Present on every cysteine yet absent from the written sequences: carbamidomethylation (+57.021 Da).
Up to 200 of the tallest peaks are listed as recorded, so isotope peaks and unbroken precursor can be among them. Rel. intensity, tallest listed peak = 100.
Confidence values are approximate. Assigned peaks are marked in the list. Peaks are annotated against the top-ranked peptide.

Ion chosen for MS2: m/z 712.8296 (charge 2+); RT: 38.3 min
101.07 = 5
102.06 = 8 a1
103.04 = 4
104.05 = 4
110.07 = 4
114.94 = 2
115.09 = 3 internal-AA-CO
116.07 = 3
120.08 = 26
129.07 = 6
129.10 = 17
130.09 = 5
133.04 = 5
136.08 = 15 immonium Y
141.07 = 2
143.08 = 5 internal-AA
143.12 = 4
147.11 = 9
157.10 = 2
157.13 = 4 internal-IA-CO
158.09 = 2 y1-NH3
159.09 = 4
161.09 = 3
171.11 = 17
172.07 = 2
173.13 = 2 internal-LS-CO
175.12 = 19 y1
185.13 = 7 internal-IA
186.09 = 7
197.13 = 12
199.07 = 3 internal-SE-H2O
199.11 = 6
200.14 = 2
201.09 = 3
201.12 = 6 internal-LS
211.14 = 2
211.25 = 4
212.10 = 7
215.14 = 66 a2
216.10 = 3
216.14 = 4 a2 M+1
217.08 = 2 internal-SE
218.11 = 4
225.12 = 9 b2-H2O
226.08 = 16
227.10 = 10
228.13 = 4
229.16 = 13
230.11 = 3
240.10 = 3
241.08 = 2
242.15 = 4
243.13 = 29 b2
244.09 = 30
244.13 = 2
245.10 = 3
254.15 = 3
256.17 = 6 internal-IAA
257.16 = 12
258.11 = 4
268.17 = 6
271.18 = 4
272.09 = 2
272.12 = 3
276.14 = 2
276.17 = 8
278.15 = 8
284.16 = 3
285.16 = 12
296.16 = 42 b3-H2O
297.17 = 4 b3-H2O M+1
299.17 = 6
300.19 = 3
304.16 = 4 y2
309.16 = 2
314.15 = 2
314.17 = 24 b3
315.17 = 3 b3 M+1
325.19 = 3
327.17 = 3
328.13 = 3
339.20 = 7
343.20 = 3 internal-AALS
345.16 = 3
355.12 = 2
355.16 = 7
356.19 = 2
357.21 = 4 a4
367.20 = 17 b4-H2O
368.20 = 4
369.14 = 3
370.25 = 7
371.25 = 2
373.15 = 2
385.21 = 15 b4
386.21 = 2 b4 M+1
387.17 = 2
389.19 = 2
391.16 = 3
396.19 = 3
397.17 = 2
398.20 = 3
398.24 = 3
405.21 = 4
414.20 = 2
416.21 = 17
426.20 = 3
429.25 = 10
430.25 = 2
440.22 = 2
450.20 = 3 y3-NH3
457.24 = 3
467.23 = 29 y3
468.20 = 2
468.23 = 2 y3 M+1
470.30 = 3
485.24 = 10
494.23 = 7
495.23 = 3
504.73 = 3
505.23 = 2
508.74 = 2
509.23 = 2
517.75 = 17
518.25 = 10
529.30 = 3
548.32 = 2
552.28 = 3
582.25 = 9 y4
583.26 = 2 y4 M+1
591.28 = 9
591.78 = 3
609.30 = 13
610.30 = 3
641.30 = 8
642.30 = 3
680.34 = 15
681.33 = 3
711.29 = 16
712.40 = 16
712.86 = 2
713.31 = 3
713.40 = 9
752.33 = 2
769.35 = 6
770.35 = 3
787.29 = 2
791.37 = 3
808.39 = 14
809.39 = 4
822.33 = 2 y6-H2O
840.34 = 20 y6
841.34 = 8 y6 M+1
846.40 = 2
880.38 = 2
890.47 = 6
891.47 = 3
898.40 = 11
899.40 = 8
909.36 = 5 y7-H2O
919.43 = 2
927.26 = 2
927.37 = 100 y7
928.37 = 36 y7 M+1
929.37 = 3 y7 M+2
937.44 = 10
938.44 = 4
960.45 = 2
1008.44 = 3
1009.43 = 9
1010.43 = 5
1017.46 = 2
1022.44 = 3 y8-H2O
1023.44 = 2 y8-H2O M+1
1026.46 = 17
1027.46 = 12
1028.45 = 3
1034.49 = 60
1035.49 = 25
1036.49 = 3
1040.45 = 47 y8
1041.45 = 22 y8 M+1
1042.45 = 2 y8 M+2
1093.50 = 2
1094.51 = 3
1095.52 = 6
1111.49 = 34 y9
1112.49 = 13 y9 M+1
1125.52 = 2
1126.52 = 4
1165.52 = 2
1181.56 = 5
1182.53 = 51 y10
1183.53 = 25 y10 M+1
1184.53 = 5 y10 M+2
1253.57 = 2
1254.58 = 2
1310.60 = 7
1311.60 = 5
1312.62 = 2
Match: EIAALSEEDYER
How sure: 99%
Elemental formula: C60H93N15O25 | Calculated monoisotopic mass: 1423.6467 Da | Mass error: -1.4 ppm | Intensity explained: 45% | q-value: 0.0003 | Protein match: Uncharacterized protein LOC116289900 (LOC116289900, A0A6P8HAR1) | Order not fixed by the main ion series: E1-I2
Likely co-fragmented peptide: IGAGVQEQFSEMK (2+), giving 147.11 y1 | 171.11 b2 | 242.15 b3 | 278.15 y2 | 299.17 b4 | 398.24 b5 | 494.23 y4 | 641.30 y5 | 769.35 y6 | 898.40 y7 | 1026.46 y8 | 1125.52 y9 | 1310.60 y12

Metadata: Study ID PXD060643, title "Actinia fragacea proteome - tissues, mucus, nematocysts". Taxonomy: Actinia fragacea. Recorded for this sample: extract: SDT buffer protein extract, trypsin digest. Digested with trypsin. The instrument in this experiment was Q Exactive HF; ions were fragmented by HCD.